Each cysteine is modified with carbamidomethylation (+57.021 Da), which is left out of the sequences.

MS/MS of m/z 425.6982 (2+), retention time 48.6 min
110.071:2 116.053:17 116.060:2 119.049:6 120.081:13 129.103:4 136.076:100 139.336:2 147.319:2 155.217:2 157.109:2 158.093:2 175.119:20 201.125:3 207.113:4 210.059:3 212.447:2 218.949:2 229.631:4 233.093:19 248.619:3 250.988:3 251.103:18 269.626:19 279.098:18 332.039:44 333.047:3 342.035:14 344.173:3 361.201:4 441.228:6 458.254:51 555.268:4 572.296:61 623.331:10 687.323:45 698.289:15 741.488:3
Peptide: YDNPWR
Confidence: 99%
Elemental formula: C39H51N11O11 | Theoretical neutral mass: 849.3770 Da | Error: +5.8 ppm | Matched intensity: 63% | Organism: Homo sapiens
Ions assigned: 175.12 [y1] | 361.20 [y2] | 458.25 [y3] | 572.30 [y4] | 687.32 [y5] | 279.10 [b2] | 157.11 [y1-H2O] | 158.09 [y1-NH3] | 344.17 [y2-NH3] | 441.23 [y3-NH3] | 555.27 [y4-NH3] | 251.10 [a2] | 136.08 [imm(Y)]

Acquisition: The sample derives from Homo sapiens. Which fragmentation method? HCD.